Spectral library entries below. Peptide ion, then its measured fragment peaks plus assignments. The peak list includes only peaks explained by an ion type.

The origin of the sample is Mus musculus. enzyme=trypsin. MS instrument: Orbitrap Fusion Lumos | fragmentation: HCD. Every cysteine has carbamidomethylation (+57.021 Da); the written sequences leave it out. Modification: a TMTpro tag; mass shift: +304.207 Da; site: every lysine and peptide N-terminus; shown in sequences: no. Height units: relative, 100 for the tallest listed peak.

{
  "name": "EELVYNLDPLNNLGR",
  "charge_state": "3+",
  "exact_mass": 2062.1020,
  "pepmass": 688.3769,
  "peaks": [
  {"mz": 136.076, "ab": 39.2, "label": "Imm-Y"},
  {"mz": 175.119, "ab": 6.3, "label": "y1"},
  {"mz": 200.139, "ab": 4.1, "label": "int. NL-CO"},
  {"mz": 213.160, "ab": 8.1, "label": "int. LV"},
  {"mz": 228.134, "ab": 3.8, "label": "int. NL"},
  {"mz": 232.140, "ab": 3.3, "label": "y2"},
  {"mz": 278.113, "ab": 13.4, "label": "int. YN"},
  {"mz": 305.215, "ab": 13.3, "label": "intact tag"},
  {"mz": 343.162, "ab": 3.0, "label": "int. NLD"},
  {"mz": 392.227, "ab": 5.0, "label": "y7(2+)"},
  {"mz": 434.256, "ab": 7.6, "label": "b1"},
  {"mz": 439.231, "ab": 3.2, "label": "int. PLNN"},
  {"mz": 459.266, "ab": 3.7, "label": "y4"},
  {"mz": 563.299, "ab": 28.1, "label": "b2"},
  {"mz": 573.312, "ab": 11.7, "label": "y5"},
  {"mz": 648.390, "ab": 6.5, "label": "a3"},
  {"mz": 676.384, "ab": 59.4, "label": "b3"},
  {"mz": 686.392, "ab": 8.7, "label": "y6"},
  {"mz": 747.457, "ab": 5.7, "label": "a4"},
  {"mz": 766.422, "ab": 5.7, "label": "y7-NH3"},
  {"mz": 775.453, "ab": 56.7, "label": "b4"},
  {"mz": 783.447, "ab": 100.0, "label": "y7"},
  {"mz": 898.474, "ab": 19.0, "label": "y8"},
  {"mz": 938.518, "ab": 11.2, "label": "b5"},
  {"mz": 1011.552, "ab": 3.4, "label": "y9"},
  {"mz": 1052.557, "ab": 9.1, "label": "b6"},
  {"mz": 1108.575, "ab": 3.0, "label": "y10-NH3"},
  {"mz": 1125.599, "ab": 5.1, "label": "y10"},
  {"mz": 1271.637, "ab": 3.1, "label": "y11-NH3"}
]
}
Posterior probability: 0.99

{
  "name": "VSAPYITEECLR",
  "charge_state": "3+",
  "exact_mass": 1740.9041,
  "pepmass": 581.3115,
  "peaks": [
  {"mz": 136.076, "ab": 14.0, "label": "Imm-Y"},
  {"mz": 175.119, "ab": 31.3, "label": "y1"},
  {"mz": 305.216, "ab": 31.9, "label": "intact tag"},
  {"mz": 404.284, "ab": 19.5, "label": "b1"},
  {"mz": 491.314, "ab": 21.8, "label": "b2"},
  {"mz": 534.356, "ab": 12.9, "label": "a3"},
  {"mz": 562.351, "ab": 100.0, "label": "b3"},
  {"mz": 577.278, "ab": 21.8, "label": "y4"},
  {"mz": 706.322, "ab": 29.9, "label": "y5"},
  {"mz": 794.474, "ab": 27.8, "label": "a5"},
  {"mz": 807.366, "ab": 95.6, "label": "y6"},
  {"mz": 822.467, "ab": 51.2, "label": "b5"},
  {"mz": 920.454, "ab": 22.6, "label": "y7"}
]
}
Posterior probability: 0.99

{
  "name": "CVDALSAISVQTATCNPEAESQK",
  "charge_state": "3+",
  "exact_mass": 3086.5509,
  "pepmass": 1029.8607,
  "peaks": [
  {"mz": 101.071, "ab": 5.8, "label": "Imm-Q"},
  {"mz": 173.092, "ab": 6.5, "label": "int. TA"},
  {"mz": 183.113, "ab": 12.9, "label": "int. LS-H2O"},
  {"mz": 201.123, "ab": 6.5, "label": "int. LS"},
  {"mz": 212.103, "ab": 23.4, "label": "int. NP"},
  {"mz": 227.103, "ab": 16.0, "label": "int. PE"},
  {"mz": 230.113, "ab": 9.5, "label": "int. QT"},
  {"mz": 254.149, "ab": 21.2, "label": "int. ALS-H2O"},
  {"mz": 272.160, "ab": 6.6, "label": "int. ALS"},
  {"mz": 275.081, "ab": 6.1, "label": "int. CN"},
  {"mz": 298.139, "ab": 12.0, "label": "int. PEA"},
  {"mz": 305.214, "ab": 14.0, "label": "intact tag"},
  {"mz": 376.128, "ab": 5.6, "label": "int. TCN"},
  {"mz": 427.182, "ab": 9.9, "label": "int. PEAE"},
  {"mz": 451.320, "ab": 56.0, "label": "y1"},
  {"mz": 465.245, "ab": 26.7, "label": "b1"},
  {"mz": 546.796, "ab": 7.8, "label": "y7(2+)"},
  {"mz": 562.352, "ab": 9.4, "label": "y2-NH3"},
  {"mz": 564.314, "ab": 18.2, "label": "b2"},
  {"mz": 579.379, "ab": 23.2, "label": "y2"},
  {"mz": 648.401, "ab": 6.0, "label": "y3-H2O"},
  {"mz": 666.410, "ab": 72.1, "label": "y3"},
  {"mz": 679.341, "ab": 64.9, "label": "b3"},
  {"mz": 750.377, "ab": 100.0, "label": "b4"},
  {"mz": 777.444, "ab": 7.8, "label": "y4-H2O"},
  {"mz": 795.453, "ab": 30.2, "label": "y4"},
  {"mz": 863.462, "ab": 69.5, "label": "b5"},
  {"mz": 866.491, "ab": 39.6, "label": "y5"},
  {"mz": 932.482, "ab": 27.7, "label": "b6-H2O"},
  {"mz": 950.494, "ab": 39.3, "label": "b6"},
  {"mz": 993.535, "ab": 5.6, "label": "a7"},
  {"mz": 995.529, "ab": 8.2, "label": "y6"},
  {"mz": 1003.521, "ab": 38.3, "label": "b7-H2O"},
  {"mz": 1021.532, "ab": 71.7, "label": "b7"},
  {"mz": 1074.577, "ab": 6.3, "label": "y7-H2O"},
  {"mz": 1092.586, "ab": 78.2, "label": "y7"},
  {"mz": 1134.614, "ab": 46.9, "label": "b8"},
  {"mz": 1203.635, "ab": 29.9, "label": "b9-H2O"},
  {"mz": 1206.633, "ab": 17.3, "label": "y8"},
  {"mz": 1221.646, "ab": 23.3, "label": "b9"},
  {"mz": 1302.708, "ab": 17.5, "label": "b10-H2O"},
  {"mz": 1366.657, "ab": 9.6, "label": "y9"},
  {"mz": 1467.717, "ab": 7.8, "label": "y10"}
]
}
Posterior probability: 0.99

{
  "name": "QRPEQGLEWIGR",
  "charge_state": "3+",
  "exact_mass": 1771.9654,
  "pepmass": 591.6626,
  "peaks": [
  {"mz": 102.055, "ab": 26.5, "label": "Imm-E"},
  {"mz": 158.092, "ab": 29.5, "label": "y1-NH3"},
  {"mz": 159.092, "ab": 53.8, "label": "Imm-W"},
  {"mz": 175.119, "ab": 56.3, "label": "y1"},
  {"mz": 232.141, "ab": 19.0, "label": "y2"},
  {"mz": 295.191, "ab": 21.7, "label": "b2(2+)"},
  {"mz": 305.215, "ab": 100.0, "label": "intact tag"},
  {"mz": 408.239, "ab": 15.6, "label": "b4(2+)"},
  {"mz": 531.305, "ab": 46.4, "label": "y4"},
  {"mz": 572.346, "ab": 35.0, "label": "b2-NH3"},
  {"mz": 621.843, "ab": 81.6, "label": "b8(2+)"},
  {"mz": 660.349, "ab": 27.0, "label": "y5"},
  {"mz": 714.882, "ab": 41.3, "label": "b9(2+)"},
  {"mz": 830.455, "ab": 33.1, "label": "y7"},
  {"mz": 941.488, "ab": 21.9, "label": "y8-NH3"},
  {"mz": 958.514, "ab": 20.4, "label": "y8"},
  {"mz": 1087.560, "ab": 17.5, "label": "y9"},
  {"mz": 1184.612, "ab": 62.8, "label": "y10"}
]
}
Posterior probability: 0.99

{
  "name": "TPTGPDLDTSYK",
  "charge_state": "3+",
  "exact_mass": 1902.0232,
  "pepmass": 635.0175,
  "peaks": [
  {"mz": 136.076, "ab": 22.0, "label": "Imm-Y"},
  {"mz": 155.082, "ab": 7.5, "label": "int. GP"},
  {"mz": 213.087, "ab": 27.6, "label": "int. PD"},
  {"mz": 270.109, "ab": 34.7, "label": "int. GPD"},
  {"mz": 305.215, "ab": 17.2, "label": "intact tag"},
  {"mz": 406.263, "ab": 84.2, "label": "b1"},
  {"mz": 441.200, "ab": 16.6, "label": "int. PDLD"},
  {"mz": 451.320, "ab": 100.0, "label": "y1"},
  {"mz": 468.209, "ab": 11.1, "label": "int. PTGPD"},
  {"mz": 576.371, "ab": 4.7, "label": "a3"},
  {"mz": 586.357, "ab": 7.6, "label": "b3-H2O"},
  {"mz": 604.363, "ab": 55.5, "label": "b3"},
  {"mz": 614.384, "ab": 66.8, "label": "y2"},
  {"mz": 643.375, "ab": 9.0, "label": "b4-H2O"},
  {"mz": 661.385, "ab": 60.0, "label": "b4"},
  {"mz": 701.416, "ab": 42.5, "label": "y3"},
  {"mz": 802.466, "ab": 22.4, "label": "y4"},
  {"mz": 873.466, "ab": 75.4, "label": "b6"},
  {"mz": 899.484, "ab": 5.4, "label": "y5-H2O"},
  {"mz": 917.491, "ab": 13.3, "label": "y5"},
  {"mz": 986.550, "ab": 7.0, "label": "b7"},
  {"mz": 1101.578, "ab": 8.7, "label": "b8"},
  {"mz": 1271.646, "ab": 6.7, "label": "b10-H2O"}
]
}
Posterior probability: 0.99